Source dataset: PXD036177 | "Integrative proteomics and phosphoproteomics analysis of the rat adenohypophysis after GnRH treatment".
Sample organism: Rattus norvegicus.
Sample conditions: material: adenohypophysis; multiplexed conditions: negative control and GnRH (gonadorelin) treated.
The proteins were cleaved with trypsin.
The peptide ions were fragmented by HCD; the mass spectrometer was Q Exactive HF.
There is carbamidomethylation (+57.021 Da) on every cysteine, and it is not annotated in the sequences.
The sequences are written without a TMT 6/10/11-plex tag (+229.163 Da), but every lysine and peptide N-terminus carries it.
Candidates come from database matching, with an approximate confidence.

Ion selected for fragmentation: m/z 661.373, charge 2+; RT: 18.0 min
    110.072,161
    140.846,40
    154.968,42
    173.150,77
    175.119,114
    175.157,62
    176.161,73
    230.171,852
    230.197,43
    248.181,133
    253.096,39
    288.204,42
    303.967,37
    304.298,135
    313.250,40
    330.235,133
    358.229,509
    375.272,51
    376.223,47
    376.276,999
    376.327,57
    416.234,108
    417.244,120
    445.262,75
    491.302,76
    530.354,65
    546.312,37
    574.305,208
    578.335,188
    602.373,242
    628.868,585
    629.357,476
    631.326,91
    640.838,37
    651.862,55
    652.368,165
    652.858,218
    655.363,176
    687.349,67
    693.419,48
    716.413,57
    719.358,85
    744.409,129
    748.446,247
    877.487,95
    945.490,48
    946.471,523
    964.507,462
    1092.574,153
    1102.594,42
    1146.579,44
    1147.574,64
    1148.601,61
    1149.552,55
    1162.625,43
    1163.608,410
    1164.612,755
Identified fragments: y1 = 376.28, y2 = 491.30, y3 = 578.34, y5 = 748.45, y6 = 877.49, y7 = 964.51, b1 = 358.23, b2 = 445.26, b3 = 574.31, b4 = 631.33, b5 = 744.41, b7 = 946.47, a1 = 330.24, a3 = 546.31, a5 = 716.41, p-18(2+) = 652.37, p-17(2+) = 652.86, cleaved tag = 230.17
Peptide call: QSEGLSDK (very high)
PTMs: only the fixed ones; Calculated monoisotopic mass: 1320.7291 Da; Intensity explained: 51%; Bonds covered: 7 of 7; Protein: Erlin-2 (Erlin2, B5DEH2); Residues: 315-322; Neutral mass: 1320.731 Da; Residues the ladder does not order: none